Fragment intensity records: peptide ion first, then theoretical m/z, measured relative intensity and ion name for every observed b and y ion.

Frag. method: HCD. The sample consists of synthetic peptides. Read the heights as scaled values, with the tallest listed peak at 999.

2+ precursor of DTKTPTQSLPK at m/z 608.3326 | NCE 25
147.1128,30 y1
217.0819,40 b2
244.1656,500 y2
345.1768,180 b3
357.2496,30 y3
444.2816,30 y4
446.2245,380 b4
500.2953,390 y9++
550.8192,799 y10++
673.3879,10 y6
770.4407,999 y7
859.4156,10 b8
871.4883,599 y8
972.4996,190 b9
999.5833,60 y9

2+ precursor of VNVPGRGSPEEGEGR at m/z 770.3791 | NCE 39
175.1190,200 y1
214.1186,999 b2
232.1404,440 y2
313.1870,30 b3
361.1830,20 y3
418.2045,290 y4
547.2471,160 y5
614.2892,160 y12++
623.3624,50 b6
663.8235,60 y13++
720.8449,30 y14++
767.4158,20 b8
773.3424,220 y7
860.3745,60 y8
917.3959,230 y9
993.5112,100 b10
1122.5538,100 b11
1308.6179,100 b13
1365.6393,40 b14

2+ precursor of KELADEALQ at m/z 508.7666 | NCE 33
147.0764,999 y1
258.1448,20 b2
260.1605,170 y2
343.6714,10 b6++
371.2289,40 b3
442.2660,40 b4
557.2930,40 b5
686.3356,60 b6
757.3727,200 b7
870.4567,130 b8

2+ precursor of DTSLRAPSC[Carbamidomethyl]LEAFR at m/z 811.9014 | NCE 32
175.1190,235 y1
217.0819,29 b2
304.1139,29 b3
322.1874,29 y2
393.2245,132 y3
490.2369,15 y8++
551.2715,15 b10++
573.2991,59 b5
615.7928,15 b11++
644.3362,44 b6
651.3113,15 b12++
660.3481,29 y11++
703.8641,44 y12++
754.3879,999 y13++
828.4210,15 b8
882.4138,29 y7
979.4666,235 y8
988.4517,29 b9
1050.5037,191 y9
1101.5358,29 b10
1230.5784,88 b11
1301.6155,29 b12
1448.6838,29 b13

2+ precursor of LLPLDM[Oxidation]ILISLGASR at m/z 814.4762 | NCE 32
175.1190,70 y1
227.1754,110 b2
262.1510,80 y2
324.2282,70 b3
333.1881,20 y3
390.2096,200 y4
503.2936,140 y5
590.3256,749 y6
699.3746,220 b6
701.3922,909 y13++
703.4097,709 y7
757.9342,20 y14++
812.4586,100 b7
816.4938,999 y8
929.5778,330 y9
1076.6133,150 y10
1191.6401,370 y11
1304.7242,90 y12
1401.7770,170 y13

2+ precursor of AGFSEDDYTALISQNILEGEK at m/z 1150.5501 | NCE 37
129.0659,50 b2
147.1128,270 y1
276.1343,190 b3
333.1768,779 y3
363.1663,140 b4
462.2195,689 y4
492.2089,80 b5
575.3035,999 y5
607.2358,150 b6
688.3876,310 y6
722.2628,100 b7
802.4305,390 y7
885.3261,40 b8
930.4891,120 y8
986.3738,20 b9
1017.5211,759 y9
1057.4109,50 b10
1130.6052,340 y10
1170.4950,20 b11
1243.6892,190 y11
1314.7263,160 y12
1415.7740,150 y13
1578.8374,30 y14
1693.8643,20 y15

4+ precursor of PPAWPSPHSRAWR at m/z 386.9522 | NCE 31
175.1190,240 y1
195.1128,20 b2
266.1499,90 b3
271.4807,10 y6+++
303.8316,80 y7+++
338.1879,110 y5++
361.1983,10 y2
365.1932,40 y9+++
406.7173,300 y6++
432.2354,20 y3
452.2292,500 b4
455.2437,999 y7++
483.2496,20 y12+++
498.7597,260 y8++
547.2861,809 y9++
636.3140,40 b6
640.3258,190 y10++
675.3685,20 y5
675.8444,170 y11++

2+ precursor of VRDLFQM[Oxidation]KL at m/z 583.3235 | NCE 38
132.1019,30 y1
256.1768,70 b2
260.1969,250 y2
316.1818,50 b5++
371.2037,230 b3
380.2110,40 b6++
407.2323,50 y3
453.7287,20 b7++
484.2878,330 b4
631.3562,789 b5
759.4148,999 b6
906.4502,130 b7

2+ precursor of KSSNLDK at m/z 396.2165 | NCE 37
147.1128,823 y1
216.1343,78 b2
262.1397,999 y2
303.1663,39 b3
375.2238,411 y3
417.2092,118 b4
489.2667,176 y4
530.2933,39 b5
576.2988,255 y5
645.3203,137 b6
663.3308,803 y6

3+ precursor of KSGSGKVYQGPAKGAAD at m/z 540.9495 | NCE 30
134.0448,68 y1
205.0819,114 y2
216.1343,45 b2
315.1663,45 y7++
343.6770,23 y8++
404.2216,45 b8++
417.2092,68 b5
461.2354,68 y5
468.2509,45 b9++
496.7616,68 b10++
545.3042,68 b6
580.8066,68 b12++
629.3253,204 y7
631.3304,68 y13++
644.3726,45 b7
644.8541,136 b13++
673.3647,23 b14++
674.8464,45 y14++
686.3468,454 y8
703.3572,318 y15++
708.8834,91 b15++
744.4019,91 b16++
746.8732,999 y16++
814.4053,68 y9
977.4687,114 y10
1076.5371,45 y11

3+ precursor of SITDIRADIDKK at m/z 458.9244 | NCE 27
147.1128,60 y1
201.1234,100 b2
275.2078,150 y2
479.7876,270 y8++
503.3188,20 y4
537.3011,60 y9++
587.8250,999 y10++
644.3670,20 y11++

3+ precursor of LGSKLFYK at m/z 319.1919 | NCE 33
147.1128,999 y1
171.1128,80 b2
310.1761,989 y2
349.7154,90 y5++
386.2398,290 b4
393.2314,100 y6++
421.7422,110 y7++
457.2445,490 y3
570.3286,559 y4
698.4236,130 y5

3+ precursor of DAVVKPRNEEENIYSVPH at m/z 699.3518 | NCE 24
156.0768,260 y1
187.0713,100 b2
253.1295,999 y2
286.1397,290 b3
352.1979,20 y3
385.2082,130 b4
439.2299,40 y4
505.2749,20 b9++
513.3031,10 b5
569.7962,20 b10++
602.2933,80 y5
634.3175,40 b11++
691.3389,110 b12++
715.3774,10 y6
747.8810,160 b13++
792.3761,250 y13++
829.4203,90 y7
856.4235,160 y14++
872.9286,150 b15++
905.9578,250 y15++
922.4629,210 b16++
955.4919,20 y16++
970.9893,20 b17++